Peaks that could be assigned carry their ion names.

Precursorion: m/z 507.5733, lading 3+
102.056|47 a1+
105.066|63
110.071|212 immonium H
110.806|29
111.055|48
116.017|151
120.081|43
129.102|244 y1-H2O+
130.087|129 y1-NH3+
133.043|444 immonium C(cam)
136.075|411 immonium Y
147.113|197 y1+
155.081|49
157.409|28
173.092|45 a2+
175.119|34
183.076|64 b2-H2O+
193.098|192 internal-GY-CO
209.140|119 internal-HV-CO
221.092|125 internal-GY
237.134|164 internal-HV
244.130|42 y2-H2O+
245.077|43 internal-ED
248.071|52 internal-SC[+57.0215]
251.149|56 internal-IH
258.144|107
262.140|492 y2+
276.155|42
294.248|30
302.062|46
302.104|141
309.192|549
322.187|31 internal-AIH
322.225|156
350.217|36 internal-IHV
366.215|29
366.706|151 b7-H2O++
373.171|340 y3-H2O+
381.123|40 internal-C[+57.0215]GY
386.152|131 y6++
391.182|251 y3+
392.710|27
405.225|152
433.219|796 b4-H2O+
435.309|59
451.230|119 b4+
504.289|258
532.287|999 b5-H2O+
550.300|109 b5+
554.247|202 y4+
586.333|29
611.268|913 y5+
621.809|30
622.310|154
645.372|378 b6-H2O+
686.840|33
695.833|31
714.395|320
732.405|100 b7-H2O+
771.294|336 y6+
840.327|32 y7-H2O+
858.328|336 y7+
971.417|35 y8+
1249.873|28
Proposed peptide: EAIHVISC[+57.0215]GYEDK
Confidence in the match: 99%
Modified residues: carbamidomethylation on C8 | Formula: C65H101N17O23S | Monoisotopic mass: 1519.6977 Da | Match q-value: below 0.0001 | Observed mass: 1519.698 Da

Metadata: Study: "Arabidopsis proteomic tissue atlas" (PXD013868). The sample was prepared from Arabidopsis thaliana. Conditions of this sample: strain: Columbia-0; genotype: wild type. The sample was digested using trypsin. Acquired on Q Exactive HF with HCD.